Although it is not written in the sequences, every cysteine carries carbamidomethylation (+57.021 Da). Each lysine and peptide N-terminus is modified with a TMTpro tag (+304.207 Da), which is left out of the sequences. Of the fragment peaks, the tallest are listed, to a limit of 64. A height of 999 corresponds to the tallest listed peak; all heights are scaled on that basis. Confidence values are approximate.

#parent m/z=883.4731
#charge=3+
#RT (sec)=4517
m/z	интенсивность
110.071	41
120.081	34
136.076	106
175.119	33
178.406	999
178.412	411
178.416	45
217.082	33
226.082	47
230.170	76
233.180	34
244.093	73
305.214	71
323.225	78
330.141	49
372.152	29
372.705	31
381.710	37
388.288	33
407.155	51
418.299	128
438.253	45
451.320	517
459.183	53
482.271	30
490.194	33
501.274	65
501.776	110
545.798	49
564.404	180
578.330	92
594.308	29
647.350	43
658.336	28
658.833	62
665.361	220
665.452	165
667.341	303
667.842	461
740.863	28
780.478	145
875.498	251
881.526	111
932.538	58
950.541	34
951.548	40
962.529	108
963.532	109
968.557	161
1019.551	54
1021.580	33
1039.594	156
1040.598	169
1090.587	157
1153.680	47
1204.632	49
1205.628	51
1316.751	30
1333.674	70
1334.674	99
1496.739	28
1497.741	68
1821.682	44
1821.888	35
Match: ICSPLSGANEYIASTDTLK, 99%
Formula: C103[13C]14H192N24[15N]4O38S
Calculated mass: 2647.4024 Da
Precursor mass error: -1.9 ppm
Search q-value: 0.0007
Protein: Ribosomal protein S6 kinase delta-1 (RPS6KC1, Q96S38)
Location: 821-839
Precursor neutral mass: 2647.397 Da
Fragment ions: y1 at 451.32, y2 at 564.40, y3 at 665.45, y4 at 780.48, y5 at 881.53, y6 at 968.56, y7 at 1039.59, b1 at 418.30, b2 at 578.33, b3 at 665.36, b5 at 875.50, b6 at 962.53, b7 at 1019.55, b8 at 1090.59, b9 at 1204.63, b10 at 1333.67, b11 at 1496.74, y6-H2O at 950.54, y7-H2O at 1021.58, b3-H2O at 647.35, int TD at 217.08, int NE-H2O at 226.08, int NE at 244.09, int SGAN at 330.14, int GANE at 372.15, int NEY at 407.16, Imm-Y at 136.08, intact tag at 305.21, y6-H2O isotope at 951.55, b6 isotope at 963.53, y7 isotope at 1040.60, b9 isotope at 1205.63, b10 isotope at 1334.67

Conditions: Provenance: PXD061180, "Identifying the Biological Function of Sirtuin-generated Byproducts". The origin of the sample is Homo sapiens. Experimental condition: strain: HCT116; material: cell lysate; extract: soluble fraction after 48-58 °C heat gradient; multiplexed treatments: water control, O-acetyl-ADP-ribose, ADP-ribose, nicotinamide, NAD, AMP (1 mM each). Digestion of the proteins employed trypsin. Peptides were fragmented with HCD and the spectra were recorded on Orbitrap Fusion Lumos.